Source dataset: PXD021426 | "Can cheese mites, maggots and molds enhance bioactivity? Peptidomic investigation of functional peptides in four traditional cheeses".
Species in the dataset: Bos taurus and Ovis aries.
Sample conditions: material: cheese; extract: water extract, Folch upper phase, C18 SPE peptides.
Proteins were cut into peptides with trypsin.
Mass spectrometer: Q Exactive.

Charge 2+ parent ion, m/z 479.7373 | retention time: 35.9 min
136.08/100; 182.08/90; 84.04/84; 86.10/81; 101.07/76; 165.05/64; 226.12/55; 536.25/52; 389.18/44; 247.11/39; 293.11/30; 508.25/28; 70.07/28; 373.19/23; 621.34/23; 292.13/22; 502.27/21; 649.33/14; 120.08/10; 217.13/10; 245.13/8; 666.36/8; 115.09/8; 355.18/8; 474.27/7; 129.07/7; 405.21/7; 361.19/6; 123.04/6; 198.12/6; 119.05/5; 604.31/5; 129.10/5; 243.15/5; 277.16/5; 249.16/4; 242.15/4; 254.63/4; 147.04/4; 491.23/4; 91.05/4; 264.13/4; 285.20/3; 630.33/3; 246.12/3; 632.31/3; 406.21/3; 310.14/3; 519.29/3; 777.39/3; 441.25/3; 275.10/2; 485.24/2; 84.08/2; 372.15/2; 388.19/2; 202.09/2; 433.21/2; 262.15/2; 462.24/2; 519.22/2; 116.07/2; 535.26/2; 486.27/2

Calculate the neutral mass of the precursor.
Mass (neutral) 957.460 Da, computed as (m/z − 1.00728) × 2.

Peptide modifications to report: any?
No, none to report.

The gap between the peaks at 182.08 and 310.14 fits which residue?
The residue matching the gap of 128.06 is glutamine (Q), residue mass 128.06.

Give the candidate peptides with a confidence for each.
FPQYLQY
Match confidence: 95%

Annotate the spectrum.
182.08 = y1, 310.14 = y2, 245.13 = b2, 373.19 = b3, 536.25 = b4, 649.33 = b5, 777.39 = b6, 292.13 = y2-H2O, 293.11 = y2-NH3, 405.21 = y3-H2O, 355.18 = b3-H2O, 519.22 = b4-NH3, 632.31 = b5-NH3, 217.13 = a2, 508.25 = a4, 621.34 = a5, 198.12 = int PQ-CO, 226.12 = int PQ, 242.15 = int LQ, 249.16 = int YL-CO, 277.16 = int YL, 389.18 = int PQY, 502.27 = int PQYL, 630.33 = int PQYLQ, 70.07 = imm P, 84.04 = imm Q-NH3, 86.10 = imm L/I, 101.07 = imm Q, 120.08 = imm F, 136.08 = imm Y

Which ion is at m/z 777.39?
The signal at m/z 777.39 corresponds to b6, namely the first 6 residues (FPQYLQ), charge 1+.